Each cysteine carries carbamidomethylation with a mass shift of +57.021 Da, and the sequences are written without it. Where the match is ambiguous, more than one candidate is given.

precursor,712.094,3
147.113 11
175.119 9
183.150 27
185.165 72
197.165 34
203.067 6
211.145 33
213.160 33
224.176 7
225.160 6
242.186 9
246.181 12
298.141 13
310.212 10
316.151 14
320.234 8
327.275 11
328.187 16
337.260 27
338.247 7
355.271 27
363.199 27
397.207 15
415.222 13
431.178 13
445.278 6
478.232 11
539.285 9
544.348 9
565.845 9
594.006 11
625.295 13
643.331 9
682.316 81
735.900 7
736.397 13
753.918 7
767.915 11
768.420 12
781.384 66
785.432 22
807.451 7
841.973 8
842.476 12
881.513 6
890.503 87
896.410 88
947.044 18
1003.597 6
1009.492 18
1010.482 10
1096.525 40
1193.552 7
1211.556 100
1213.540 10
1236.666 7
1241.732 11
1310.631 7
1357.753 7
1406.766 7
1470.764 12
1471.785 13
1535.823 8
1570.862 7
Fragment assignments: {"147.113": "y1", "224.176": "b2-H2O", "225.160": "b2-NH3", "242.186": "b2", "246.181": "y2", "310.212": "int(PLV)", "327.275": "a3", "337.260": "b3-H2O", "338.247": "b3-NH3", "355.271": "b3", "445.278": "y4", "539.285": "int(PLVND)", "544.348": "y5", "594.006": "y16 3+", "735.900": "y13 2+", "736.397": "y13 2+ iso1", "785.432": "y14 2+", "841.973": "y15 2+", "842.476": "y15 2+ iso1", "890.503": "y16 2+", "947.044": "y17 2+", "1003.597": "y18 2+", "1241.732": "y11"}
Candidate sequences:
1. KLLPLVNDEALIRDVAQVK | 0.99
Calculated mass: 2133.2521 Da; Share of listed intensity explained: 28%; Bonds covered: 11 of 18; Residues the ladder does not order: N7-D8, E9-D14, A16-Q17
Probably mixed in: LVDSLDVGFDTSR (2+), giving y1 175.119, b2 213.160, b3 328.187, y3 363.199, b4 415.222, y5 625.295, b6 643.331, y6 682.316, y7 781.384, y8 896.410, y9 1009.492, y10 1096.525, y11 1211.556, y12 1310.631

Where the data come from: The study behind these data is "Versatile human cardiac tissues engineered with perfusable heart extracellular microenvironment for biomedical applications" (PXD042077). Sample origin: Sus scrofa domesticus. Sample details: material: decellularized heart extracellular matrix hydrogel. The proteins were cleaved with trypsin. Peptides were fragmented with HCD and the spectra were recorded on Q Exactive HF.